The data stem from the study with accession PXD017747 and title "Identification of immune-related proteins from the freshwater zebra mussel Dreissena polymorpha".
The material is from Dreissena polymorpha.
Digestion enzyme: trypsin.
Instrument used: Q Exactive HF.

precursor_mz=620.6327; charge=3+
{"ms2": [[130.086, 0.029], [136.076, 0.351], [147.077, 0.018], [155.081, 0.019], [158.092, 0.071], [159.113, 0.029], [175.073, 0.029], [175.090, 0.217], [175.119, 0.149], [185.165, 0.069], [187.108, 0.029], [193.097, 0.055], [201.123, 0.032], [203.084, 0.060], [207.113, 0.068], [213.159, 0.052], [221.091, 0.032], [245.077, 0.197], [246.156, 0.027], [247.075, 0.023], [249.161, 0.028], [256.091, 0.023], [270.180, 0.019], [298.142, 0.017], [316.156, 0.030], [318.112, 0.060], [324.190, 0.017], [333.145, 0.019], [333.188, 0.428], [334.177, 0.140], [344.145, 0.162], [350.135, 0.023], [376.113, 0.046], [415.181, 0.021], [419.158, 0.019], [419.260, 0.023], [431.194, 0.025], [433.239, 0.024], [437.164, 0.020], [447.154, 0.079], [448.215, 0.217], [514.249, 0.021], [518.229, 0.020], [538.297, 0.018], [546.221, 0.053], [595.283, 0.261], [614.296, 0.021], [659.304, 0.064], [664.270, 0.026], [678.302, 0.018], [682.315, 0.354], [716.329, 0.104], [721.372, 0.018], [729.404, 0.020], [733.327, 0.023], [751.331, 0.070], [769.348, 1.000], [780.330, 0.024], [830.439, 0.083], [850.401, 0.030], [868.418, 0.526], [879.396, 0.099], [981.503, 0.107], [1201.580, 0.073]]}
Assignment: AMDEVLGYIVSSFDSAR (secure)
Mass error: -0.5 ppm | Protein: Ectonucleotide pyrophosphatase/phosphodiesterase family member 5 (DPMN_032503, A0A9D4RKB4) | Position in protein: 200-216 | Organism: Dreissena polymorpha | Stretches of unproven order: A1-M2
Peak annotations: 136.076 -> imm. Y | 147.077 -> int. SS-CO | 158.092 -> y1-NH3 | 159.113 -> int. VS-CO | 175.073 -> int. SS | 175.090 -> a2 | 175.119 -> y1 | 185.165 -> int. VL-CO | 187.108 -> int. VS | 193.097 -> int. GY-CO | 203.084 -> b2 | 213.159 -> int. VL | 221.091 -> int. GY | 245.077 -> int. DE | 246.156 -> y2 | 247.075 -> int. MD | 270.180 -> int. VLG | 298.142 -> y5^2+ | 318.112 -> b3 | 333.145 -> y6-NH3^2+ | 333.188 -> y3 | 334.177 -> int. LGY | 344.145 -> int. DEV | 350.135 -> int. SFD | 419.158 -> a4 | 431.194 -> y4-NH3 | 437.164 -> int. SSFD | 447.154 -> b4 | 448.215 -> y4 | 518.229 -> a5 | 546.221 -> b5 | 595.283 -> y5 | 659.304 -> b6 | 682.315 -> y6 | 716.329 -> b7 | 751.331 -> y7-H2O | 769.348 -> y7 | 850.401 -> y8-H2O | 868.418 -> y8 | 879.396 -> b8 | 981.503 -> y9 | 1201.580 -> y11